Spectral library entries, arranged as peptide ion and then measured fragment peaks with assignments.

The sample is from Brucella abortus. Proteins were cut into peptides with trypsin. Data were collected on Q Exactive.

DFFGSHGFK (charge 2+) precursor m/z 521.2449
120.081 → 60 imm F
129.102 → 4 y1-H2O
130.075 → 9
133.086 → 8
147.113 → 7 y1
172.076 → 3
175.087 → 12
177.113 → 2
190.087 → 4
195.088 → 3 HG internal
205.098 → 1 FG internal
211.350 → 3
217.098 → 8
218.081 → 1
225.098 → 1 SH internal
235.108 → 100 a2
246.099 → 2
263.104 → 14 b2
267.150 → 5
282.121 → 5 GSH internal
294.182 → 2 y2
299.063 → 2
301.060 → 4
324.147 → 1
339.142 → 6 GSHG internal
342.158 → 1 HGF internal
351.205 → 11 y3
390.196 → 9 y7++
401.190 → 5
411.181 → 2
429.186 → 5 FGSH internal
458.216 → 5
468.203 → 1
470.259 → 1
486.211 → 12
488.262 → 12 y4
504.221 → 1
575.298 → 8 y5
579.269 → 1
605.283 → 5
614.304 → 4 y6-H2O
615.275 → 1
632.317 → 42 y6
633.307 → 12
634.282 → 2
651.287 → 3
743.359 → 1
748.313 → 1 b7
761.374 → 5 y7-H2O
779.385 → 50 y7
Probability: 99%

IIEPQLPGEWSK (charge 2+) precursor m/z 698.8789
130.087 → 1 y1-NH3
198.124 → 4 PQ-CO internal
199.181 → 66 a2
208.231 → 1
214.156 → 1 QL-CO internal
215.140 → 2 IE-CO internal
225.044 → 1
226.119 → 32 PQ internal
227.176 → 41 b2
234.146 → 4 y2
239.095 → 4
242.149 → 1 QL internal
243.135 → 5 IE internal
284.124 → 6 PGE internal
299.062 → 1
311.207 → 1
337.151 → 38
339.203 → 17 PQL internal
352.175 → 2 y6++
356.221 → 5 b3
420.224 → 10 y3
442.208 → 2
450.239 → 2
468.248 → 1 IEPQ internal
470.204 → 7 PGEW internal
512.758 → 4 y9-NH3++
521.272 → 25 y9++
549.268 → 1 y4
557.238 → 4 PGEWS internal
575.246 → 2
606.291 → 4 y5
622.321 → 4 PQLPGE internal
685.329 → 6 y6-H2O
703.343 → 100 y6
780.391 → 2
798.419 → 1 y7-H2O
808.396 → 4
816.426 → 30 y7
926.474 → 2 y8-H2O
927.460 → 6 y8-NH3
944.486 → 6 y8
1006.496 → 1
1023.510 → 2
1041.538 → 56 y9
1152.575 → 8 y10-H2O
1170.583 → 13 y10
1283.661 → 2 y11
Probability: 99%

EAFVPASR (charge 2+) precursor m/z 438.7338
120.081 → 37 imm F
141.102 → 2 PA-CO internal
155.082 → 5
169.098 → 3 PA internal
171.149 → 1
173.093 → 13 a2
175.120 → 7 y1
183.077 → 5 b2-H2O
201.087 → 14 b2
215.625 → 12 y4++
219.147 → 11
245.125 → 3 y2-NH3
262.151 → 2 y2
302.150 → 4
330.145 → 6 b3-H2O
333.189 → 5 y3
348.157 → 6 b3
370.210 → 1
401.218 → 2
412.231 → 3 y4-H2O
413.215 → 9 y4-NH3
430.242 → 100 y4
529.311 → 10 y5
676.377 → 17 y6
747.415 → 2 y7
Probability: 99%